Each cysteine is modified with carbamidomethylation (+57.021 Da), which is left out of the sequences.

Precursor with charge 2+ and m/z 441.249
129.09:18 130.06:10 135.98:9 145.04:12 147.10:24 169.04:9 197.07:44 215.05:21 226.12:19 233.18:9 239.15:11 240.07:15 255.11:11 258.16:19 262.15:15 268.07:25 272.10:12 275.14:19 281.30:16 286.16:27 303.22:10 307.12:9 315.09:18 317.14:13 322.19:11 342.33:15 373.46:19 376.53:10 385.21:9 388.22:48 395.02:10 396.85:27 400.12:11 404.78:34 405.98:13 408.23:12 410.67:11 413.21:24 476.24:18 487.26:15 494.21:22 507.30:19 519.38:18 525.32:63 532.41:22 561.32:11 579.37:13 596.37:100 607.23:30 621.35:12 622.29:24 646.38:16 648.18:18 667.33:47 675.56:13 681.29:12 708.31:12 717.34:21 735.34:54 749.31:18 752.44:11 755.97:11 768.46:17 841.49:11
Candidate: [Acetyl]-ATAAHLQK [near certain]
PTMs: acetylation on the N-terminus
Molecular formula: C38H64N12O12
Monoisotopic mass: 880.4767 Da
Bonds covered: 7 of 7
Stretches of unproven order: none
Labelled peaks: y5 at 596.37, y4 at 525.32, b7 at 735.34, y3 at 388.22, y6 at 667.33, b2-H2O at 197.07, b6 at 607.23, b3 at 286.16, b3-H2O at 268.07, y1 at 147.10, b5 at 494.21, b7-H2O at 717.34, b2 at 215.05, a3 or y2-NH3 at 258.16, y2 at 275.14, y1-H2O at 129.09, b5-H2O at 476.24, y7 at 768.46

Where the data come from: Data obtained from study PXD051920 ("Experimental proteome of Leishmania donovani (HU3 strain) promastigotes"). The sample is from Leishmania donovani. Experimental condition: strain: HU3; material: promastigote cells; time: mid-logarithmic growth phase; medium: RPMI with 10% fetal bovine serum and hemin. Digest: trypsin. The measurements were made on LTQ Orbitrap Velos. Fragment masses are of low resolution, good to about 0.5 m/z.